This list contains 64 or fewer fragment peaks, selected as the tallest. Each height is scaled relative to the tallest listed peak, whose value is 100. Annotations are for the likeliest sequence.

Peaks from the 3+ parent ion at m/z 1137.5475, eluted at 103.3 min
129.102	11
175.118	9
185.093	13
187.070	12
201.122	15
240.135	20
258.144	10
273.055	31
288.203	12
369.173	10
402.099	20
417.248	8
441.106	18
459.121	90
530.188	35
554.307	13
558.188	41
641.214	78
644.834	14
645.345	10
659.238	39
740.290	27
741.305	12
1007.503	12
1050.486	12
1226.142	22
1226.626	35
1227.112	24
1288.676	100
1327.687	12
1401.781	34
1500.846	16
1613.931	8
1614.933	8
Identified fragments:
175.118 y1 +R
288.203 y2 +L
417.248 y3 +E
554.307 y4 +H
1007.503 y8
1288.676 y11 +PAL
644.834 y11^2+
1401.781 y12 +L
1500.846 y13 +V
1613.931 y14 +L
1226.142 y23^2+
273.055 b2 +C[+39.9949]E
402.099 b3 +E
459.121 b4 +G
558.188 b5 +V
659.238 b6 +T
441.106 b4-18
641.214 b6-18
740.290 b7-18
185.093 int. PS
1614.933 y14 isotope
Possible sequences:
1. C[+39.9949]EEGVTVTTPSMSGAGSYLVLPALTNTHHELR, probability 0.40
2. another sequence or form, probability 0.60
Neutral mass: 3409.621 Da

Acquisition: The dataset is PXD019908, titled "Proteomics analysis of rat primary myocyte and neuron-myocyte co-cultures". The sample analysed here came from Rattus norvegicus. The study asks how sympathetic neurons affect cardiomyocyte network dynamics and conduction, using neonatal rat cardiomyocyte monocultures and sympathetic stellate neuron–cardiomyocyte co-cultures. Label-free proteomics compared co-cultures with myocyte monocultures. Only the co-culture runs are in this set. The proteins were cleaved with trypsin. The instrument in this experiment was Q Exactive.